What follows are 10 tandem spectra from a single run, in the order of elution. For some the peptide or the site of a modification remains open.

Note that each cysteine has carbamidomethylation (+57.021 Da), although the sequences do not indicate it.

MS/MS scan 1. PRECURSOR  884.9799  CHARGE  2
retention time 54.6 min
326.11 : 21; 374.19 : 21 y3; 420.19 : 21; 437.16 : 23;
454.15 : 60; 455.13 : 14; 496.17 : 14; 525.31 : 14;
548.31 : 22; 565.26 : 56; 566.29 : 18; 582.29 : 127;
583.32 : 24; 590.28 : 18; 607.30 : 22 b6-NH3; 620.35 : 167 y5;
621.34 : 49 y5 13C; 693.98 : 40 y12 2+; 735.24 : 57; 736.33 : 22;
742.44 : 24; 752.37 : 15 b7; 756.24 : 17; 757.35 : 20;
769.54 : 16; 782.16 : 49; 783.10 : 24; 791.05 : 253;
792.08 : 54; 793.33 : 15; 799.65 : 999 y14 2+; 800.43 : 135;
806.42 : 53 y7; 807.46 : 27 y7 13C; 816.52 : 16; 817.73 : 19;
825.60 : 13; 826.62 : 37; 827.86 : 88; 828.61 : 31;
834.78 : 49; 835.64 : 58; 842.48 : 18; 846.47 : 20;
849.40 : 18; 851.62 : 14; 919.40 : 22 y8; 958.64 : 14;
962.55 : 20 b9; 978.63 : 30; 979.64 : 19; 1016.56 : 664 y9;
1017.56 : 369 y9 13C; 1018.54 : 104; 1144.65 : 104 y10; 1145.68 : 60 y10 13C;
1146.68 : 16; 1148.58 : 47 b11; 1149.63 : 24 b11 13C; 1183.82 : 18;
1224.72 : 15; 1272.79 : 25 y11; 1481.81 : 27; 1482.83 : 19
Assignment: VAPNNQKPIADFVAQR isolated at M+1
ID confidence: firm
Monoisotopic mass: 1766.9428 Da
Explained intensity: 61%
Bonds covered: 9 of 15
Protein match: FMN-dependent NADH:quinone oxidoreductase (azoR, Q600K1)
Position in protein: 175-190
Species: Mesomycoplasma hyopneumoniae

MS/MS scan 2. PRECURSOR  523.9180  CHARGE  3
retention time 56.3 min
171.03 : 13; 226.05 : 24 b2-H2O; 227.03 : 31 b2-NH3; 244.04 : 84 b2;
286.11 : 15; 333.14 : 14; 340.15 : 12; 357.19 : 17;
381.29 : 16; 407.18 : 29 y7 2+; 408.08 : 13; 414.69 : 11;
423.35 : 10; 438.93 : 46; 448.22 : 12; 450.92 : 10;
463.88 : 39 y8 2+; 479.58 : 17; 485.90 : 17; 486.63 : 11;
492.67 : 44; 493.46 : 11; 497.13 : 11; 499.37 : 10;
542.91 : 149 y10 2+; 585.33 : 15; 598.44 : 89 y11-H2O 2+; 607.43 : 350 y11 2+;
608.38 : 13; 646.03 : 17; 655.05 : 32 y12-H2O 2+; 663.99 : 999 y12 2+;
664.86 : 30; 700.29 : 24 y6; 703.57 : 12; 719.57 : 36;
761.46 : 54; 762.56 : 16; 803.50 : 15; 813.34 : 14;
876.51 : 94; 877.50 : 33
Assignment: DQLESALIDHN(deam)GEK
ID confidence: firm
Monoisotopic mass: 1568.7318 Da
Explained intensity: 74%
Bonds covered: 6 of 13
Protein match: Thioredoxin reductase (trxB, Q601C1)
Position in protein: 211-224
Species: Mesomycoplasma hyopneumoniae

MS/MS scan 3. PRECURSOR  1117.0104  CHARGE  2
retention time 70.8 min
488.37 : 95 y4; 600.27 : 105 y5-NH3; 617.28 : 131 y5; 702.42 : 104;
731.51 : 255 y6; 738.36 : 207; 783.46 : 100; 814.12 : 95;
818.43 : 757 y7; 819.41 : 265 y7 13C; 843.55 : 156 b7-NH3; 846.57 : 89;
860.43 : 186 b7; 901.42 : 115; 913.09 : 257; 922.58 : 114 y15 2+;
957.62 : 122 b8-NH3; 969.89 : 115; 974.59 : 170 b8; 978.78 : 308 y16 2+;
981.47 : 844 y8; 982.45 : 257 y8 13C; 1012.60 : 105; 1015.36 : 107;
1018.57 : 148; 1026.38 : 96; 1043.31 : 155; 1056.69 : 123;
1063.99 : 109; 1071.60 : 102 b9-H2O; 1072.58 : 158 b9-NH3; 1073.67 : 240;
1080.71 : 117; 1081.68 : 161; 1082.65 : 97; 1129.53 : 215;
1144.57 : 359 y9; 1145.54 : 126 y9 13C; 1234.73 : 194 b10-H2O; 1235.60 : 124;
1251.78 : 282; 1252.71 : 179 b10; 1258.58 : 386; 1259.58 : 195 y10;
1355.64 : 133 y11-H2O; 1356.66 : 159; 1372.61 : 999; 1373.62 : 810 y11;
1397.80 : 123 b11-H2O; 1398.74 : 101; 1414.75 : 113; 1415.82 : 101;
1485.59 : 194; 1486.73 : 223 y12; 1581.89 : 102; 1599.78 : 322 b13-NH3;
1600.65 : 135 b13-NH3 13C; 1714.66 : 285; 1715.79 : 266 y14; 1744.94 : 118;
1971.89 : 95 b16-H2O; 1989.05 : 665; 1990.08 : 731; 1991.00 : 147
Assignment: YIIQDNINN(deam)YYSNEEDPK
ID confidence: fair
Close rivals: YIIQDNIN(deam)NYYSNEEDPK (speculative); YIIQDNINNYYSNEEDPK isolated at M+1 (speculative)
Protein match: Uncharacterized protein (mhp539, Q600B7)
Position in protein: 1365-1382
Species: Mesomycoplasma hyopneumoniae

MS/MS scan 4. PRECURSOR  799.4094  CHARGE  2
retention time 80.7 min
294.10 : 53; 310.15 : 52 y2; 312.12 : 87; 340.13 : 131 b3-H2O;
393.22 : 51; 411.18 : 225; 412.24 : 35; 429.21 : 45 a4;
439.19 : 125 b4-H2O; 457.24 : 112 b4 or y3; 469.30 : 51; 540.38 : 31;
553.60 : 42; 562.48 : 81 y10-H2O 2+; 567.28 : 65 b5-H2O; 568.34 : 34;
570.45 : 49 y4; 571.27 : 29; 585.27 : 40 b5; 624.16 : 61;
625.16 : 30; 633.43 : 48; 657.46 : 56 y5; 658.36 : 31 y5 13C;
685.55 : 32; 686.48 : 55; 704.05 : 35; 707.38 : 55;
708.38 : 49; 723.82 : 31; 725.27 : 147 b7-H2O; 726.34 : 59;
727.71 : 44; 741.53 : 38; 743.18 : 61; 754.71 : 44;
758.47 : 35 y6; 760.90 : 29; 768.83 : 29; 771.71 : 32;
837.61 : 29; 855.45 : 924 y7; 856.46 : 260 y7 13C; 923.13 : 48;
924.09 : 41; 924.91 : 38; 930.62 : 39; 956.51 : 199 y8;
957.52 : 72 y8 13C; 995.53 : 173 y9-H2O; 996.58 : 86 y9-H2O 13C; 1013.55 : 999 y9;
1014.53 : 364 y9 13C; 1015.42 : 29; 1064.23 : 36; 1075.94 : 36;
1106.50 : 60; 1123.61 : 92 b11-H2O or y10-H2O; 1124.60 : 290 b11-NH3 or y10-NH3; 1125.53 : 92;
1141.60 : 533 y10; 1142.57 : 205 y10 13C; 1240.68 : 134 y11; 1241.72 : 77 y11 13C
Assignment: EN(deam)LVQGTPTSLFYK
ID confidence: fair
Close rivals: ENLVQ(deam)GTPTSLFYK (speculative)
Protein match: Thioredoxin (trxA, Q600Q8)
Position in protein: 69-82
Species: Mesomycoplasma hyopneumoniae

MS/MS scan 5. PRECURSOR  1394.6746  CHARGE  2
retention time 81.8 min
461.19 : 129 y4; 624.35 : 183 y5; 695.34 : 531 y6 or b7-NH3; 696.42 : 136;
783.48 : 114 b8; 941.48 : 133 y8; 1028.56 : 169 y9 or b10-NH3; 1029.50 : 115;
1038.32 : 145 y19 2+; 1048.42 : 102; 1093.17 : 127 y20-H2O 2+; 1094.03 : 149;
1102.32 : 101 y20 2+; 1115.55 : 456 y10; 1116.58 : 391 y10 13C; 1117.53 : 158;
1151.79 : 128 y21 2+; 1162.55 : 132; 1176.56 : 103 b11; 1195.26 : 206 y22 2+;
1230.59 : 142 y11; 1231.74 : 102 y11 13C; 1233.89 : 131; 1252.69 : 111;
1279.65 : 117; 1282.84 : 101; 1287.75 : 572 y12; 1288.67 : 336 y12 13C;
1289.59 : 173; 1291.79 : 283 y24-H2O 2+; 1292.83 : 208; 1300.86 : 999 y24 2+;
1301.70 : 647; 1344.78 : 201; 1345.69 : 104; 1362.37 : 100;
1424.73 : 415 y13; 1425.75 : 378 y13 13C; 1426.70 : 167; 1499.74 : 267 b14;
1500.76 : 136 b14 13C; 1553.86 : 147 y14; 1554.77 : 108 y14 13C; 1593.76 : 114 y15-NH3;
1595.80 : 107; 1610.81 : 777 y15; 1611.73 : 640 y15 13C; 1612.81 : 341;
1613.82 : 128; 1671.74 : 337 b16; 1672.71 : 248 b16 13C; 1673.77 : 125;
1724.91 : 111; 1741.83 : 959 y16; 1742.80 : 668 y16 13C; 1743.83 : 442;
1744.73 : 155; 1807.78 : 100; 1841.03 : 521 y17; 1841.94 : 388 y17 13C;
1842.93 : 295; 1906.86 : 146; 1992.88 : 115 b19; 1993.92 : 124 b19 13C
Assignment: VSPNSVQAYVMGEHGDSSFVAYSNIK isolated at M+2
ID confidence: good
Monoisotopic mass: 2785.3017 Da
Explained intensity: 71%
Bonds covered: 18 of 25
Protein match: L-lactate dehydrogenase (ldh, P0C0J2)
Position in protein: 163-188
Species: Mesomycoplasma hyopneumoniae

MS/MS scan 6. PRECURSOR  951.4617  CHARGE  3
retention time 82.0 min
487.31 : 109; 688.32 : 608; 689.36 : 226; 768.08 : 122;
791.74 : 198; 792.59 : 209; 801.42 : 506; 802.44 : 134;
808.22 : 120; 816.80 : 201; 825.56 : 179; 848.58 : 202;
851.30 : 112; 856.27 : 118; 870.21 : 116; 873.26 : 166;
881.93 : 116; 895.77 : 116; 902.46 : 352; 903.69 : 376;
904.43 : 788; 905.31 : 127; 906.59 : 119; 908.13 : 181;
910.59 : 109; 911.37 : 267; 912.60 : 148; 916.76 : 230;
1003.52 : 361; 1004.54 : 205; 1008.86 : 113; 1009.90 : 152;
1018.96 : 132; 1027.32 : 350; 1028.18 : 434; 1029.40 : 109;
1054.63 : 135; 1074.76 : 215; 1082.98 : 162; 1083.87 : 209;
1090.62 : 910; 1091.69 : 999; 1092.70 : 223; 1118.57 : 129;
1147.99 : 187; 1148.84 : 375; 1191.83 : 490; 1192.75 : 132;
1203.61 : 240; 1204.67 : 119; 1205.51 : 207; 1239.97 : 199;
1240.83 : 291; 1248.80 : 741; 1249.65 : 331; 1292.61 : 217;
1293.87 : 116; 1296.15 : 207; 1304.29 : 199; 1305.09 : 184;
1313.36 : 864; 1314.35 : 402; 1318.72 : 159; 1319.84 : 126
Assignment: unknown

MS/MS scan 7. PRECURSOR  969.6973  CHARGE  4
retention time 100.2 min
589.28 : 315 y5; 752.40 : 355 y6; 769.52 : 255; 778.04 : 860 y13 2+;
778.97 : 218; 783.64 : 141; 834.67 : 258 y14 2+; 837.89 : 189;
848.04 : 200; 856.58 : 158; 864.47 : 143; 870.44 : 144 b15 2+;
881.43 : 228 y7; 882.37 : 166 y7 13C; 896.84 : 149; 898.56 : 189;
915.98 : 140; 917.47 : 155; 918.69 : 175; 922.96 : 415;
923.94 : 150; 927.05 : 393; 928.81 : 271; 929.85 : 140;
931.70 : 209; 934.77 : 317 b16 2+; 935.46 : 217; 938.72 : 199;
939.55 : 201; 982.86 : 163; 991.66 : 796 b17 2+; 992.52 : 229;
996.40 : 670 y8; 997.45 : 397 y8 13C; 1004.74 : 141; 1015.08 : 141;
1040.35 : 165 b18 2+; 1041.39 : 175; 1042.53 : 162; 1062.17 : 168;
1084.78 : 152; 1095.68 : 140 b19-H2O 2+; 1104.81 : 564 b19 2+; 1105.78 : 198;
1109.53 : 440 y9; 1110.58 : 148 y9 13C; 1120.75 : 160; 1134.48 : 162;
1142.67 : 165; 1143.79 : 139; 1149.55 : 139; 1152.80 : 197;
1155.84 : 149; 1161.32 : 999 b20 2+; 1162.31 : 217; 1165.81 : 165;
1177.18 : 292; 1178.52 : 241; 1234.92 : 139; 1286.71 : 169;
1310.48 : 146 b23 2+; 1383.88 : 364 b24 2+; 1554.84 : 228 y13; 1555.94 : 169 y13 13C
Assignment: NDQENQEGEEIKDPLELPEIPSNFIDEYNQDGR isolated at M+1
ID confidence: fair

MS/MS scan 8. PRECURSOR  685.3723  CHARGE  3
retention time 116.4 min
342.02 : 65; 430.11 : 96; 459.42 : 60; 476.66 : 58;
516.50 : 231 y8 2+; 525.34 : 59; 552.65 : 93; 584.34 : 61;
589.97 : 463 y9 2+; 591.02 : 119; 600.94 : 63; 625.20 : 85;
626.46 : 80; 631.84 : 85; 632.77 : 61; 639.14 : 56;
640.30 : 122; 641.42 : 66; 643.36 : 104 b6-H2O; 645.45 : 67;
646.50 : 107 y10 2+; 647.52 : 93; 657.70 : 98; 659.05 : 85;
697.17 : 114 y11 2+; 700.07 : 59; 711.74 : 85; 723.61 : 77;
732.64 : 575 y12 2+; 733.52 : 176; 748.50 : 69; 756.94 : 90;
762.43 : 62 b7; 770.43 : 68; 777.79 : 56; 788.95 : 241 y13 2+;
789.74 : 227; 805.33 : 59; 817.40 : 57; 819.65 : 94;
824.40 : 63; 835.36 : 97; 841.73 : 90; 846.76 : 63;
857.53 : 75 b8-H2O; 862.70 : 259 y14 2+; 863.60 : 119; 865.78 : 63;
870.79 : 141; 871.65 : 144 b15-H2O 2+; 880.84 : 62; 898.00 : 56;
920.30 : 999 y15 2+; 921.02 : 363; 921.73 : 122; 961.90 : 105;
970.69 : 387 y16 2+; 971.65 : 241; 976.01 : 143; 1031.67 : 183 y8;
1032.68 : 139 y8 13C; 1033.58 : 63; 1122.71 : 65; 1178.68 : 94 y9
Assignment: ITDFIATIFPLNHFEFK isolated at M+1
ID confidence: good
Monoisotopic mass: 2052.0720 Da
Explained intensity: 48%
Bonds covered: 9 of 16
Protein match: ATP synthase gamma chain (mhp480, Q600H5)
Position in protein: 172-188
Species: Mesomycoplasma hyopneumoniae

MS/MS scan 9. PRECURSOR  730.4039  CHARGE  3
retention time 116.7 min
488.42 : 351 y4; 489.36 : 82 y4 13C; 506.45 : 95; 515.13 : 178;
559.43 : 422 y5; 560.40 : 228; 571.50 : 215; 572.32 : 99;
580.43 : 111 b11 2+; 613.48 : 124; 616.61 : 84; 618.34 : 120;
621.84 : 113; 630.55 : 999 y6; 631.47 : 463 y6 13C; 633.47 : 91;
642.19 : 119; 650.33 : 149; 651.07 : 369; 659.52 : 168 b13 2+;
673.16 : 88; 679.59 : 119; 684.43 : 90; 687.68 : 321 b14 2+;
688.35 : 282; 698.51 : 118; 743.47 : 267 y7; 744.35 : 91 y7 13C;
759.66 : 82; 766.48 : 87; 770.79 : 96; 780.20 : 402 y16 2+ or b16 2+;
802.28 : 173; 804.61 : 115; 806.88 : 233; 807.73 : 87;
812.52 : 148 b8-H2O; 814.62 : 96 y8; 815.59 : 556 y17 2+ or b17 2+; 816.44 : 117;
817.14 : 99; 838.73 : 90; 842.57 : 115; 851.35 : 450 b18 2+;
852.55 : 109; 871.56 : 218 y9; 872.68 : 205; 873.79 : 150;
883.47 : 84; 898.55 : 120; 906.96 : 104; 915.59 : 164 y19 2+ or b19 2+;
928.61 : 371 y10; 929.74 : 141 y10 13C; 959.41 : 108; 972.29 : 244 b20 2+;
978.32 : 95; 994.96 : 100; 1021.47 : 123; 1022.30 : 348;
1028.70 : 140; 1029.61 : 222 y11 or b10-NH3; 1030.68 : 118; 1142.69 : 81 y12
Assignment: NPFSLATVESLTGGALAAEIVK isolated at M+1
ID confidence: firm
Monoisotopic mass: 2187.1787 Da
Explained intensity: 52%
Bonds covered: 10 of 21
Protein match: CinA C-terminal domain-containing protein (mhp234, Q601G8)
Position in protein: 276-297
Species: Mesomycoplasma hyopneumoniae

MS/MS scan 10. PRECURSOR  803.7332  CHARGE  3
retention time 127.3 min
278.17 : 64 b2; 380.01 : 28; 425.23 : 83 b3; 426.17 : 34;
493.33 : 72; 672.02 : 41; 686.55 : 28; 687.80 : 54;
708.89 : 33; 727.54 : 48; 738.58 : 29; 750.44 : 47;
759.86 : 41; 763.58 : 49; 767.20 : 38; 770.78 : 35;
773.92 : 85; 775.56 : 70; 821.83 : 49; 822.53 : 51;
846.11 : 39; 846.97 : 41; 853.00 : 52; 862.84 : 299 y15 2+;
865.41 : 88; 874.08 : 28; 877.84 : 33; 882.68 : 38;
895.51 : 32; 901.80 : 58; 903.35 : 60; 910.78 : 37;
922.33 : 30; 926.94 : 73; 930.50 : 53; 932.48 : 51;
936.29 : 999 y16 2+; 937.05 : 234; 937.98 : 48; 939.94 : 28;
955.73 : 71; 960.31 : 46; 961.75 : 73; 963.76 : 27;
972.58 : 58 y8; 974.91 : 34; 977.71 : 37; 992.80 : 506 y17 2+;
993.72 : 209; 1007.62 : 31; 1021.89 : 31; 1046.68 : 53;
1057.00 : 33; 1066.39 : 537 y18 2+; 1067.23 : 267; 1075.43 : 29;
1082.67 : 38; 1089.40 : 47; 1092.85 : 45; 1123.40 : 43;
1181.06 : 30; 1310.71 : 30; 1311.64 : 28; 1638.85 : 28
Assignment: YNFLFDDLASHLDYTFLVSK isolated at M+1
ID confidence: fair

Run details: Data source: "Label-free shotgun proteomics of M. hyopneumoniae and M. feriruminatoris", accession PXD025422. The study's record names Mesomycoplasma hyopneumoniae 232 and Mycoplasma feriruminatoris. Conditions of this sample: strain: 232; material: cells; medium: Hayflick medium without glucose with 0.5% sodium pyruvate; time: 48 h growth. enzyme=trypsin. Measured on LTQ Orbitrap Velos (CID). Expect fragment mass errors of up to 0.5 m/z.